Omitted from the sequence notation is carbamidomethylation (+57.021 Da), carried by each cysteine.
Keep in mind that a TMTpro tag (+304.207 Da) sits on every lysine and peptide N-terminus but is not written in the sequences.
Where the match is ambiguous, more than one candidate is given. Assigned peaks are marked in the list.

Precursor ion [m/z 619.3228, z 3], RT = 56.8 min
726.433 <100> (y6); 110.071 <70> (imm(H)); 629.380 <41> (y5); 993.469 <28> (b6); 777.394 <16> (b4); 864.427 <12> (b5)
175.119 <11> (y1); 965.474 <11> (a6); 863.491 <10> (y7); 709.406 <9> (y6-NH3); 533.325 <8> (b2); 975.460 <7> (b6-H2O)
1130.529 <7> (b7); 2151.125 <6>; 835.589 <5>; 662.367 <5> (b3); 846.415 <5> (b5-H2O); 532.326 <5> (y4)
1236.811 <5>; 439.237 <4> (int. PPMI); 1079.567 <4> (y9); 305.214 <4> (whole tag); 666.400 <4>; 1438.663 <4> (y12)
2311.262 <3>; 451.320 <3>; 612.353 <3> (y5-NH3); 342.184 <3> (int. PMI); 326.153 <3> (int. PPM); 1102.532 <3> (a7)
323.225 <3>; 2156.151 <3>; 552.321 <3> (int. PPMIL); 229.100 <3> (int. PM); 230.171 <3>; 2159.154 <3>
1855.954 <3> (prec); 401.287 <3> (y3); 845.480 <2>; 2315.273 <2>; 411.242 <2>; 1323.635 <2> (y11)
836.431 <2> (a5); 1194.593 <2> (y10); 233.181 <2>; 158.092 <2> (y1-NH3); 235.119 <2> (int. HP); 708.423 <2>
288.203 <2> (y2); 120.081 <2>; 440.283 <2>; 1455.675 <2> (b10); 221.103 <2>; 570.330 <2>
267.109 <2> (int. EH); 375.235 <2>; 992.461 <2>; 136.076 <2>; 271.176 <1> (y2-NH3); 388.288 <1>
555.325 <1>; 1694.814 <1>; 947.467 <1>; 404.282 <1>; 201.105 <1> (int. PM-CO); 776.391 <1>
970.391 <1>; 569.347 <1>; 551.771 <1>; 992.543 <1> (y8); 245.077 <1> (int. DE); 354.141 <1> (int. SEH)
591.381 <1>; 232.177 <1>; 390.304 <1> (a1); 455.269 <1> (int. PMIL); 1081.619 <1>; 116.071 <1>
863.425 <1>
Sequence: LDEDSEHPPMILR
Estimated probability: 0.99
Chemical formula: C74[13C]7H131N19[15N]2O26S; Calculated mass: 1854.9470 Da; Explained intensity: 84%; Cleavages seen: 12 of 12; Organism: Rattus norvegicus; Observed mass: 1854.947 Da

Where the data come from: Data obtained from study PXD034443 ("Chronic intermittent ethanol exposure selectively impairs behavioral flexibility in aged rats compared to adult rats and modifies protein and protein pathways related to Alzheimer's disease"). The sample is from Rattus norvegicus. The sample: material: hippocampus; time: aged (70 weeks old at start); tmt mix: ethanol gavage and water gavage rats; fraction: 15. Proteins were digested with trypsin. Recorded on Q Exactive HF.